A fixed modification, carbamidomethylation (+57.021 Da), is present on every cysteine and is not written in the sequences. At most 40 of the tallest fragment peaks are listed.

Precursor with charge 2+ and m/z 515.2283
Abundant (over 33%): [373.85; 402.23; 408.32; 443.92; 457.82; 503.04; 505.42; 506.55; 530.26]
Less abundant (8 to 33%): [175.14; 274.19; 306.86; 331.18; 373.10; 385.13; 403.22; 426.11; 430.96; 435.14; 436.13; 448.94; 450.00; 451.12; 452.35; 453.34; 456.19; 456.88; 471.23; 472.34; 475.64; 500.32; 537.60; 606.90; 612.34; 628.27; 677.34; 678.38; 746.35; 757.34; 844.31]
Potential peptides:
* ANS(+79.97)FQQVR (confidence 0.99)
Modifications: phosphorylation on S3
Precursor mass error: -2.0 ppm
Intensity explained: 37%
Taxon: Mus musculus
Order not fixed by the main ion series: A1-N2
Fragment ions: 506.55 -> precursor-18^2, 373.85 -> y6-98^2, 402.23 -> y3, 530.26 -> y4, 746.35 -> y6-98, 677.34 -> y5, 274.19 -> y2, 844.31 -> y6, 175.14 -> y1, 757.34 -> b7-98, 403.22 -> y3 iso1, 628.27 -> b5, 678.38 -> y5 iso1

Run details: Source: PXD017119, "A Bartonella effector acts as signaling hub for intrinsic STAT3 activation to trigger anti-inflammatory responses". The sample under study is from Mus musculus. The sample: strain: JAWS II; extract: TiO2 phosphopeptide enrichment. The instrument in this experiment was LTQ Orbitrap Elite. MS2 resolution: low (0.5 m/z tolerance).